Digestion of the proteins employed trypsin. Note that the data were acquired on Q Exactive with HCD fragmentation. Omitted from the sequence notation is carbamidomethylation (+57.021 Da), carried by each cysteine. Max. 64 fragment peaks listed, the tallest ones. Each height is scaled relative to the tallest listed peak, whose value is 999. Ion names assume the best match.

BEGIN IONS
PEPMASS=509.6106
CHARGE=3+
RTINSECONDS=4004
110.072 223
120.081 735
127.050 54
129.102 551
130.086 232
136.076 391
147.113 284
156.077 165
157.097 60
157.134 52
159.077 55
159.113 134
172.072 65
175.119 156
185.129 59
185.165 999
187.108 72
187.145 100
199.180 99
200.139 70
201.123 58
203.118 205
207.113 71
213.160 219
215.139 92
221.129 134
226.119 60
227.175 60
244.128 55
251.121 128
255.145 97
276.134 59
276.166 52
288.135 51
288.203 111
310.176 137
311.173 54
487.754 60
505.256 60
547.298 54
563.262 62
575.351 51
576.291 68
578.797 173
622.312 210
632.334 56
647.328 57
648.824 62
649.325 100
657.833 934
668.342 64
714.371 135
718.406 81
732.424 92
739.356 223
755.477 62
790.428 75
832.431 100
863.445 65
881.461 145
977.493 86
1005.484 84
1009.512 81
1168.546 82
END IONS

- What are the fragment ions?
  147.113: y1+ +K; 310.176: y2+ +Y; 668.342: y5+ +PNF; 881.461: y7+ +GR; 1009.512: y8+ +Q; 578.797: y9++ +F; 622.312: y10++ +S; 657.833: y11++ +A; 714.371: y12++ +I; 213.160: b2+ +VI; 129.102: y1-H2O+; 130.086: y1-NH3+; 648.824: y11-H2O++; 649.325: y11-NH3++; 185.165: a2+; 157.134: internal IA-CO; 159.077: internal AS; 185.129: internal IA; 276.134: internal FQ; 120.081: immonium F; 136.076: immonium Y

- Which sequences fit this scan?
  VIASFQGRPNFYK
Posterior probability: 0.99

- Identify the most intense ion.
  The ion a2+ gives the peak at m/z 185.165; it corresponds to the first 2 residues (VI), charge 1+, minus CO.

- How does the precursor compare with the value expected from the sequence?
  The mass error is +3.8 ppm, as the calculated m/z is 509.6087.

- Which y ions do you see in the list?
  y1, y2, y5, y7, y8, y9, y10, y11 and y12.

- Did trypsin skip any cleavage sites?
  No missed cleavages.